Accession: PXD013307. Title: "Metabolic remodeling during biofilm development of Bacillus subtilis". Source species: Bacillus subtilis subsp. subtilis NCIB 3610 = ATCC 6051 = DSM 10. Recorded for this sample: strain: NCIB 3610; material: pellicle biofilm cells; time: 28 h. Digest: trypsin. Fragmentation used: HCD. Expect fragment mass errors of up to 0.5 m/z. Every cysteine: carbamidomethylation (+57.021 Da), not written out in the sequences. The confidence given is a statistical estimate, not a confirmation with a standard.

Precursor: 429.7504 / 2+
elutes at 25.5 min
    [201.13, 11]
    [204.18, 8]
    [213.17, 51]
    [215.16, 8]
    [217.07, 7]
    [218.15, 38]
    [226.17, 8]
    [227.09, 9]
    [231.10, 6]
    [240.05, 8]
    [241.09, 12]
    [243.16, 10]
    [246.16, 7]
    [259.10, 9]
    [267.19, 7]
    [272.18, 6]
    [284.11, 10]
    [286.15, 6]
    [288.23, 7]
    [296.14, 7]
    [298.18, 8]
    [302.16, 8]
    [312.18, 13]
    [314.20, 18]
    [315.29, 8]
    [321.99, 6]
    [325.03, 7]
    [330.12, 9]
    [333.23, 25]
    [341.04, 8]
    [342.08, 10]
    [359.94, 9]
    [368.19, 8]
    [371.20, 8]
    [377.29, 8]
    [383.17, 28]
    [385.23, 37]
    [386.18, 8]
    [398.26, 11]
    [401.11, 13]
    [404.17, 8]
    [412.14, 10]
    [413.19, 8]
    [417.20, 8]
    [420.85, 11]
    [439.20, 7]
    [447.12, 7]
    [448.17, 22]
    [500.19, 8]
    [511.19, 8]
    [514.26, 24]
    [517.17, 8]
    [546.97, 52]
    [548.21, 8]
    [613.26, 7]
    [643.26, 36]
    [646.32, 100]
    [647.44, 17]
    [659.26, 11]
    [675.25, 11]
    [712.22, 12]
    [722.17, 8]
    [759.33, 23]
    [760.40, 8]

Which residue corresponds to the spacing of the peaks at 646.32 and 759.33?
Delta = 113.01; match: leucine or isoleucine (L/I) (residue mass 113.08).

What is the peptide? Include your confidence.
VLVVDDAK, probability 99%

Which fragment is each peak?
201.13  y2-NH3
213.17  b2
218.15  y2
284.11  a3
312.18  b3
333.23  y3
420.85  p-H2O++
448.17  y4
646.32  y6
647.44  y6 M+1
712.22  b7
759.33  y7
760.40  y7 M+1

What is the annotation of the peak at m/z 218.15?
Peak at m/z 218.15, assigned y2: the last 2 residues (AK), charge 1+.